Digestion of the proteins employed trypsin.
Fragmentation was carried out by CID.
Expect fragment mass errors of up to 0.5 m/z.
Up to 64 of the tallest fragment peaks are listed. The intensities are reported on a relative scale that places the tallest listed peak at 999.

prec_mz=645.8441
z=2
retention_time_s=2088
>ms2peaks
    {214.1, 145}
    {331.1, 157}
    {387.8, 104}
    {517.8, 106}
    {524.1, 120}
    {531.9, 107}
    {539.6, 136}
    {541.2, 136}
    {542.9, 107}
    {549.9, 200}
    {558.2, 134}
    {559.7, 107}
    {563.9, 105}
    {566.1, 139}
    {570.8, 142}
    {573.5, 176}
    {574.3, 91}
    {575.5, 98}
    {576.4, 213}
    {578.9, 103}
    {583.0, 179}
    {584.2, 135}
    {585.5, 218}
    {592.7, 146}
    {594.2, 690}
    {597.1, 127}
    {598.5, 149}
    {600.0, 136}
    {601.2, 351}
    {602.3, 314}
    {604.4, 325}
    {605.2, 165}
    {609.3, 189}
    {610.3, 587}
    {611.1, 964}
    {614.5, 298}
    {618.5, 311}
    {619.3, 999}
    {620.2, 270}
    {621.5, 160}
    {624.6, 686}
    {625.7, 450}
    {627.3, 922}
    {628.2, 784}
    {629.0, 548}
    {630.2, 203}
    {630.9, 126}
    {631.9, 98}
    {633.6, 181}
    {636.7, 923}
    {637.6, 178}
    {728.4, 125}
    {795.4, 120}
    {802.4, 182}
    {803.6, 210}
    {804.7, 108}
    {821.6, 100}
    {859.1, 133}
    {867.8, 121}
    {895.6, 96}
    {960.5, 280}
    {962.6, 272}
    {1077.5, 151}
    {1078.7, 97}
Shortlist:
- (+57.02)-GVDGSFLARPSK, very low, 35%
Precursor neutral mass: 1289.674 Da
Peak identities: 636.7 = prec-H2O^2; 960.5 = b9; 962.6 = y9; 331.1 = y3; 1077.5 = y10; 214.1 = b2; 539.6 = y10^2; 558.2 = y5; 1078.7 = y10 isotope